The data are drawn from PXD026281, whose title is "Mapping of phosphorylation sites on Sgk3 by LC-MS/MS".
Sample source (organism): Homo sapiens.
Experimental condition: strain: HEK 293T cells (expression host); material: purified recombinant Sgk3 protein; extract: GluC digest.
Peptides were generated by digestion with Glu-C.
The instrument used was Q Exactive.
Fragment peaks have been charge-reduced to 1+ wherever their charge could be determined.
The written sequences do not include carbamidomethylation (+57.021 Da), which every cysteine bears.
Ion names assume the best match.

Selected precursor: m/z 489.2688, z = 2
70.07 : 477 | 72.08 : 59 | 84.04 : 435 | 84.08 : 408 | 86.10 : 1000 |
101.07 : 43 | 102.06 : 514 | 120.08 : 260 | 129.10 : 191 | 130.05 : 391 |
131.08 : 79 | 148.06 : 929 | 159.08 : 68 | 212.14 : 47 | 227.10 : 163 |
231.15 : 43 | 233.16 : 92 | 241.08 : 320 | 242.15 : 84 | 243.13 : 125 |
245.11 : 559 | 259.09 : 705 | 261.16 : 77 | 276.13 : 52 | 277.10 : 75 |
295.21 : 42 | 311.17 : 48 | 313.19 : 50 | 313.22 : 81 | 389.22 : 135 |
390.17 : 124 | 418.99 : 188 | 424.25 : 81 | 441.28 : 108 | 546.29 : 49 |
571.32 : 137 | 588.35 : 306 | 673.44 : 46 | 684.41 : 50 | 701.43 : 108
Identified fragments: 148.06 is y1 +E; 277.10 is y2 +E; 313.22 is b3 +KAL; 441.28 is b4 +Q; 588.35 is b5 +F; 701.43 is b6 +L; 130.05 is y1-H2O; 259.09 is y2-H2O; 295.21 is b3-H2O; 424.25 is b4-NH3; 212.14 is b4-H2O++; 571.32 is b5-NH3; 684.41 is b6-NH3; 673.44 is a6; 233.16 is int(FL-CO); 242.15 is int(LQ); 243.13 is int(LE); 261.16 is int(FL); 276.13 is int(QF); 313.19 is int(ALQ); 389.22 is int(LQF); 84.04 is imm. E-H2O; 84.08 is imm. K-NH3; 86.10 is imm. L/I; 101.07 is imm. Q; 102.06 is imm. E; 120.08 is imm. F
Rank 1: KALQFLEE [almost certain]
Modified residues: none
Formula: C45H72N10O14
Calculated monoisotopic mass: 976.5229 Da
Precursor error: +0.1 ppm
Explained intensity: 73%
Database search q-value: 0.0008
Protein: T-complex protein 1 subunit zeta (CCT6A, P40227)
Position in protein: 129-136
Organism: Homo sapiens